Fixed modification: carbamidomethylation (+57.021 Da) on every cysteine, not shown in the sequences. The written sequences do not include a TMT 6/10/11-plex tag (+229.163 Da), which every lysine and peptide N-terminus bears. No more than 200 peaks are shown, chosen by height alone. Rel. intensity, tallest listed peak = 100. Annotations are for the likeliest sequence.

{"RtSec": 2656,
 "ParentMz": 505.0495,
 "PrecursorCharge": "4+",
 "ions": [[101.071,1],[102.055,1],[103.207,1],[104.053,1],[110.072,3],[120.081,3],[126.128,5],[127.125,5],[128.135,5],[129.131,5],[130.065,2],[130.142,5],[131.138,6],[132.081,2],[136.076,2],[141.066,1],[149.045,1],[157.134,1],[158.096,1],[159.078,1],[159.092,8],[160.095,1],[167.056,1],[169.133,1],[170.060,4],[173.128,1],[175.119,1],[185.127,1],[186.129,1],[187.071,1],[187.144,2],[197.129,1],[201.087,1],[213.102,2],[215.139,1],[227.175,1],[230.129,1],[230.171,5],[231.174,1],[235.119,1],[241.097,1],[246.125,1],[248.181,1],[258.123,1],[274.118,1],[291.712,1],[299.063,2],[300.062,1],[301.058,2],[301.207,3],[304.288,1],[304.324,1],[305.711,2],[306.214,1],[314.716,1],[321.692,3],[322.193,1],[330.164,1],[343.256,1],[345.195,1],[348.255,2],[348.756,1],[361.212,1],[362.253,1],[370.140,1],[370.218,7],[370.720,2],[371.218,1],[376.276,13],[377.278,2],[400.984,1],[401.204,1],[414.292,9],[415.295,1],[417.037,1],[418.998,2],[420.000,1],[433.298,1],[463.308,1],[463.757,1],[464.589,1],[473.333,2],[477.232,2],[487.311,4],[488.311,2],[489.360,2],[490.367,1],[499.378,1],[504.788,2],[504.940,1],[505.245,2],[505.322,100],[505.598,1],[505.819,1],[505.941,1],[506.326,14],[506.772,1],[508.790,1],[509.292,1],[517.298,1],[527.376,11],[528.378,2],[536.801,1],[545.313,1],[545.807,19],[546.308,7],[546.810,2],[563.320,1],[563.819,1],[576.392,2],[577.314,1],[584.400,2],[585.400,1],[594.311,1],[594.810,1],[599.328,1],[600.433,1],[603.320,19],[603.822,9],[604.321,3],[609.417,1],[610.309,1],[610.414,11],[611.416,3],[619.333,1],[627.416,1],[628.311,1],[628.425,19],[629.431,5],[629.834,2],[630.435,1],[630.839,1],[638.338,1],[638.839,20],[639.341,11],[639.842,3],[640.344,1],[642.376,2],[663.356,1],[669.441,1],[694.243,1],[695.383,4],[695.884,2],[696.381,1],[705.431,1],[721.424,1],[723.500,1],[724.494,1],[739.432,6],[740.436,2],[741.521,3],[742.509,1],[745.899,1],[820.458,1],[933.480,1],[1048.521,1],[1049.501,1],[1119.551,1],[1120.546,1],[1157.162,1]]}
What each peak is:
Imm-E 102.055
reporter 126.128
reporter 127.125
reporter 128.135
reporter 129.131
reporter 130.142
reporter 131.138
internal LA-CO 157.134
internal AD-CO 159.078
internal LA 185.127
internal AD 187.071
internal LT-CO 187.144
internal LT-H2O 197.129
internal LT 215.139
internal LL 227.175
cleaved tag 230.171
cleaved tag iso1 231.174
b1 301.207
internal ESL 330.164
y1 376.276
y1 iso1 377.278
internal TLAD 401.204
b2 414.292
b2 iso1 415.295
y2 489.360
y2 iso1 490.367
a3 499.378
y7^2 517.298
b3 527.376
b3 iso1 528.378
y8-H2O^2 536.801
y8^2 545.807
y8^2 iso1 546.308
y8^2 iso2 546.810
y3 576.392
y9-H2O^2 594.311
y9-NH3^2 594.810
a4 600.433
y9^2 603.320
y9^2 iso1 603.822
y9^2 iso2 604.321
b4-H2O 610.414
b4-H2O iso1 611.416
b4 628.425
b4 iso1 629.431
y10-H2O^2 629.834
b4 iso2 630.435
y10^2 638.839
y10^2 iso1 639.341
y10^2 iso2 639.842
y10^2 iso3 640.344
y11^2 695.383
y11^2 iso1 695.884
y11^2 iso2 696.381
y4 705.431
b5-H2O 723.500
y12^2 745.899
y5 820.458
Best hit: ALLTLADGGRDESLK
Conf.: 0.99
Modifications: only the fixed ones
Chemical formula: C82[13C]8H155N21[15N]2O28
Calculated mass: 2016.1621 Da
Mass error: +3.4 ppm
Share of listed intensity explained: 49%
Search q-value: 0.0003
Protein: Annexin A3 (Anxa3, P14669)
Protein positions: 156-170
Protein's organism: Rattus norvegicus
Observed mass: 2016.169 Da
Order taken from the database: G9-R10

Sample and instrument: Biological source: Rattus norvegicus. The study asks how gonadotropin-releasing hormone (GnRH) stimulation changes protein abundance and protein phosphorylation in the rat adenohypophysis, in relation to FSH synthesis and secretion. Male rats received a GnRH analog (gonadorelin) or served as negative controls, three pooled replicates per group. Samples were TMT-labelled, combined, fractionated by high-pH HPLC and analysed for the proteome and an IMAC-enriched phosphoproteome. Recorded for this sample: material: adenohypophysis; multiplexed conditions: negative control and GnRH (gonadorelin) treated. Digestion of the proteins employed trypsin. These are HCD spectra acquired on Q Exactive HF.